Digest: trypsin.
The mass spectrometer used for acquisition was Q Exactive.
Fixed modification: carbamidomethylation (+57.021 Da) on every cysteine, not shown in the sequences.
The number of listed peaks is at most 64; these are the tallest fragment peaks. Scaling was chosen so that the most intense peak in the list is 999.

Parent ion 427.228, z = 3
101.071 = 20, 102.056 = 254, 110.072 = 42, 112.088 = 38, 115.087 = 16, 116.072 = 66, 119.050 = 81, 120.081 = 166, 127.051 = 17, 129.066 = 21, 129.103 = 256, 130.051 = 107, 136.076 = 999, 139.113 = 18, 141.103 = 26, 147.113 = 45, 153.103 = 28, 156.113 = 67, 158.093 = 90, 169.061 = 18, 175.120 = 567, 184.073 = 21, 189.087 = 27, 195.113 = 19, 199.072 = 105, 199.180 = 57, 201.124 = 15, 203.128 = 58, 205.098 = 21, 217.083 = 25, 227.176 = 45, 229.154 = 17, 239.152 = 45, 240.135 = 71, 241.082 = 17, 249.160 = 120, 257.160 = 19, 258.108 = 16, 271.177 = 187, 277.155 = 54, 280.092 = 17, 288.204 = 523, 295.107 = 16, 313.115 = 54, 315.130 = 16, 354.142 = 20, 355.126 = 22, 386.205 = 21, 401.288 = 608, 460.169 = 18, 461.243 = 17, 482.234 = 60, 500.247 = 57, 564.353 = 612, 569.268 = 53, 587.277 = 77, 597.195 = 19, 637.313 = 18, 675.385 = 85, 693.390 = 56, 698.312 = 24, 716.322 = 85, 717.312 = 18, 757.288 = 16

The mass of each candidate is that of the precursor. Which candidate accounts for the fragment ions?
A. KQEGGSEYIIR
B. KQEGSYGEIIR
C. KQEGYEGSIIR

Select A (KQEGGSEYIIR). Matched b and y ions: 10 for A, 5 for B and 5 for C.

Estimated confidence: 0.99
Annotation: immonium Y = 136.076 | y4 = 564.353 | y3 = 401.288 | y1 = 175.120 | y2 = 288.204 | immonium E = 102.056 | y2-17 = 271.177 | int(YI-28) = 249.160 | int(SE-18) = 199.072 | y1-17 = 158.093 | b7 = 716.322 | y5-18 = 675.385 | b6 = 587.277 | b2-17 = 240.135 | b5-18 = 482.234 | int(II-28) = 199.180 | b5 = 500.247 | y5 = 693.390 | int(YI) = 277.155 | b6-18 = 569.268 | int(II) = 227.176 | b2-18 = 239.152 | immonium R-17 = 112.088 | int(SE-28) = 189.087 | int(SE) = 217.083 | b7-18 = 698.312 | b3 = 386.205 | immonium Q = 101.071 | b2 = 257.160 | int(QE) = 258.108 | int(QEG) = 315.130